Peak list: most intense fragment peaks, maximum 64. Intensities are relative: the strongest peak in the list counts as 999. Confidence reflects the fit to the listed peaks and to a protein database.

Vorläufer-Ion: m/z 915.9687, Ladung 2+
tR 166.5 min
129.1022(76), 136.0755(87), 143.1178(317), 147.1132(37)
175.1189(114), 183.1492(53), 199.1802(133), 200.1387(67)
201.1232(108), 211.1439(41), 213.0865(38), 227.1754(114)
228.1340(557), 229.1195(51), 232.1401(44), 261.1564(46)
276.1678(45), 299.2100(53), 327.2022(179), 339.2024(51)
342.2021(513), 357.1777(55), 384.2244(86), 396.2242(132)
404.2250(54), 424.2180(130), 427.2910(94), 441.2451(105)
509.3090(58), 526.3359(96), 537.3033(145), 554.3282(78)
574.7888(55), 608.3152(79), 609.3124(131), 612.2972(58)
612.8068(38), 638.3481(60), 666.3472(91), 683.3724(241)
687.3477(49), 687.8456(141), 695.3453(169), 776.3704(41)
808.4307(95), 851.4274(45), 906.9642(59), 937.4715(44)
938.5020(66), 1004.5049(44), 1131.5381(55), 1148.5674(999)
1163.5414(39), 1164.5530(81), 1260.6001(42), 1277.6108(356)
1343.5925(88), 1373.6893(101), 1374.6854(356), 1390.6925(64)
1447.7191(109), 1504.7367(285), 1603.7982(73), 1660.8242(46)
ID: [Carbamidomethyl]-LGVGGLEPNELSGFQTR
Est. probability: 65%
Identified fragments: 143.1178 [a(1)], 175.1189 [y(1)], 200.1387 [a(2)], 201.1232 [internal LS], 228.1340 [b(2)], 276.1678 [y(2)], 299.2100 [a(3)], 327.2022 [b(3)], 357.1777 [internal NEL], 384.2244 [b(4)], 404.2250 [y(3)], 441.2451 [b(5)], 526.3359 [a(6)], 554.3282 [b(6)], 574.7888 [y(10) 2+], 608.3152 [y(5)], 683.3724 [b(7)], 695.3453 [y(6)], 808.4307 [y(7)], 906.9642 [prec-H2O 2+], 937.4715 [y(8)], 1131.5381 [y(10)-NH3], 1148.5674 [y(10)], 1277.6108 [y(11)], 1390.6925 [y(12)], 1447.7191 [y(13)], 1504.7367 [y(14)], 1603.7982 [y(15)], 1660.8242 [y(16)]

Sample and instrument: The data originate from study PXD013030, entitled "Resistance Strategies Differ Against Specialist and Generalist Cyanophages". The digest was prepared with trypsin. Precursors were fragmented using HCD; instrument: Q Exactive.